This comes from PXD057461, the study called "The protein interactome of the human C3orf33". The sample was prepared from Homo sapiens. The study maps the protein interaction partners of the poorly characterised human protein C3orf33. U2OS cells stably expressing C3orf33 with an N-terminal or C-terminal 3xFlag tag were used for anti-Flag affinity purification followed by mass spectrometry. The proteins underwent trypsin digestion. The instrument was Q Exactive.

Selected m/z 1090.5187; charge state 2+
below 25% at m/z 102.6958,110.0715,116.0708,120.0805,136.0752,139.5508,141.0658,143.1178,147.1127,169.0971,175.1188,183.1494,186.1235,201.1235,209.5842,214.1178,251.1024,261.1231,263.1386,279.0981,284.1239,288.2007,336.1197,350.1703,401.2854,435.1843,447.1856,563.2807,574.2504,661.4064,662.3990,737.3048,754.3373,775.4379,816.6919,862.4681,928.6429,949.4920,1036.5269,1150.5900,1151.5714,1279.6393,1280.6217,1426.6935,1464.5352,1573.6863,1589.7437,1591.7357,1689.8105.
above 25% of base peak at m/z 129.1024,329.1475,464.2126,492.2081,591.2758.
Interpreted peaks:
175.12: y1+
288.20: y2+
401.29: y3+
661.41: y5+
775.44: y6+
862.47: y7+
949.49: y8+
1036.53: y9+
1150.59: y10+
1279.64: y11+
1426.69: y12+
1589.74: y13+
214.12: b2+
329.15: b3+
492.21: b4+
591.28: b5+
754.34: b6+
129.10: a1+
186.12: a2+
464.21: a4+
563.28: a5+
251.10: internal DY-CO
261.12: internal PY
263.14: internal YV
279.10: internal DY
336.12: internal GDY
435.18: internal GDYV
120.08: imm(F)
136.08: imm(Y)
Possible identities:
  [+57.0215]-VGDYVYFENSSSNPYLIR | 0.70
Measured neutral mass: 2179.023 Da